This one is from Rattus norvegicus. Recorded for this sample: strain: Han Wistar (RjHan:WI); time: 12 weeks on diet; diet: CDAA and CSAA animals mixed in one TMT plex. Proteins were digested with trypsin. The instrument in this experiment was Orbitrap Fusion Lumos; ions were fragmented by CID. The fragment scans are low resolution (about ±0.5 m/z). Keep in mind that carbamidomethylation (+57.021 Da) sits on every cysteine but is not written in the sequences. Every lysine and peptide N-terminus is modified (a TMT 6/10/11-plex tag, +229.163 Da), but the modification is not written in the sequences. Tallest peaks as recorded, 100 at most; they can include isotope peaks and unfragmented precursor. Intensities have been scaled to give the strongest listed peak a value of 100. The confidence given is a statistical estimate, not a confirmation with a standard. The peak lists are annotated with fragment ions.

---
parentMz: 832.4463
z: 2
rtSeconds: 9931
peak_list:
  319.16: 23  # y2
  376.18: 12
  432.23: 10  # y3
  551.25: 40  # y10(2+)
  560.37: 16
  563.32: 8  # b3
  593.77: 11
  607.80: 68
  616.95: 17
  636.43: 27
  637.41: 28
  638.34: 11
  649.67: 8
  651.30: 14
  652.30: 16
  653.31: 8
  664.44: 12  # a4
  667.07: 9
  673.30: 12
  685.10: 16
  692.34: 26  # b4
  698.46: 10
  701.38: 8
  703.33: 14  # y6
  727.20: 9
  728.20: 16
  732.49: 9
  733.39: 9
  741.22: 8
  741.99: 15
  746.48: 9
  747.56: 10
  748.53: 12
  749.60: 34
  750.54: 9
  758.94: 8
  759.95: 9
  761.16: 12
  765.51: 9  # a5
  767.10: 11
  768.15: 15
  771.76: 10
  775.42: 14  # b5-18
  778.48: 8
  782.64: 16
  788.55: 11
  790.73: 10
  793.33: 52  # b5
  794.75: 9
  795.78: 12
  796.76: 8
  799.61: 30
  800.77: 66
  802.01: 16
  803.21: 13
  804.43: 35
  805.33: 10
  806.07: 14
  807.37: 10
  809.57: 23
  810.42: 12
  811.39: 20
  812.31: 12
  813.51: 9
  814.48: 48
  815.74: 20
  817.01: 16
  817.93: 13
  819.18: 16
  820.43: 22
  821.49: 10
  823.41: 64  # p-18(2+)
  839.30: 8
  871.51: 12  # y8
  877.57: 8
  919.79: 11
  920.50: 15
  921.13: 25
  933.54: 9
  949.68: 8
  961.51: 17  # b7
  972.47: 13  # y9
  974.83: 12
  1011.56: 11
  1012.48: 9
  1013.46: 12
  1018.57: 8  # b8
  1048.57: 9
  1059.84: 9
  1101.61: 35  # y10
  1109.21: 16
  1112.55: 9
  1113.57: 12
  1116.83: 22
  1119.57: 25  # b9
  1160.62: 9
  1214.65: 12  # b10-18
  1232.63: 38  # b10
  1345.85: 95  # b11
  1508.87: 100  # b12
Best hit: GIYETPAGTILYH (99%)
Modifications: only the fixed ones
Formula: C75[13C]4H119N16[15N]O22
Matched intensity: 34%
Cleavages seen: 9 of 12
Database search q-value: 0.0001
Protein match: Argininosuccinate synthase (Ass1, P09034)
Location: 280-292
Neutral mass: 1662.878 Da
Specificity: one end was not made by the enzyme
Order not fixed by the main ion series: G1-Y3, P6-A7